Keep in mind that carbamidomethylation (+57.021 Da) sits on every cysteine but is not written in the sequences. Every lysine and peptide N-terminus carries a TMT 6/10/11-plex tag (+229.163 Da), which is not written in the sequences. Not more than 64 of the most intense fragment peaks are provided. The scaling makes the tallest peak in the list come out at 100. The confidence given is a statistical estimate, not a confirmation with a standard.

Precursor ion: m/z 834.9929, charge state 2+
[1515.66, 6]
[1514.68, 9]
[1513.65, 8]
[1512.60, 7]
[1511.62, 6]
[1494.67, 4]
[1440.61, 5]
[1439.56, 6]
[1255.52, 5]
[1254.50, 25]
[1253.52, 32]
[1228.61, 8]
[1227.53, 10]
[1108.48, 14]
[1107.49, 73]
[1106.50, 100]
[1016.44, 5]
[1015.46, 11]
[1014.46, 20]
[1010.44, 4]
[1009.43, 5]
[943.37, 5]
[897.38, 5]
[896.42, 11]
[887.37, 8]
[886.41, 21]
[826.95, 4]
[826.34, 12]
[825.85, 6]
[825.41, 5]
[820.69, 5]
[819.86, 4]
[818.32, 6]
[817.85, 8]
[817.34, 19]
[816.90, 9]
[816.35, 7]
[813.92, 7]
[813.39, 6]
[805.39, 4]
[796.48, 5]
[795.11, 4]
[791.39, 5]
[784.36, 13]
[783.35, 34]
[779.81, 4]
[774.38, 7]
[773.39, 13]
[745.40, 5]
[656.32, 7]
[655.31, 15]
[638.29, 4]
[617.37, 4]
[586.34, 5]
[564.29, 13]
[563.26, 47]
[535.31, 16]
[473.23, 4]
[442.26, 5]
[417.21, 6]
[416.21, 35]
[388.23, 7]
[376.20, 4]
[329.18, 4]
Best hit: WFPLLGAPAGAALR (very strong)
PTMs: only the fixed ones
Molecular formula: C78[13C]4H126N19[15N]O17
Precursor mass error: -0.1 ppm
Matched intensity: 70%
Bond coverage: 8 of 13
Measured neutral mass: 1667.971 Da
Fragment assignments: 388.23 a1, 416.21 b1, 417.21 b1+i, 535.31 a2, 563.26 b2, 564.29 b2+i, 638.29 y7-NH3, 655.31 y7, 656.32 y7+i, 745.40 a4, 773.39 b4, 774.38 b4+i, 783.35 y9, 784.36 y9+i, 825.85 prec-H2O^2, 886.41 b5, 887.37 b5+i, 896.42 y10, 897.38 y10+i, 943.37 b6, 1009.43 y11, 1014.46 b7, 1015.46 b7+i, 1106.50 y12, 1107.49 y12+i, 1253.52 y13, 1254.50 y13+i, 1494.67 b13

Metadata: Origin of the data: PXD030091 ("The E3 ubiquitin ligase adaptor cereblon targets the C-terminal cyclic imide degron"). The study covers Homo sapiens and Bos taurus. Proteins were digested with trypsin. Fragment spectra were generated by CID and measured on Orbitrap Fusion Lumos. Fragment m/z values are accurate only to about 0.5.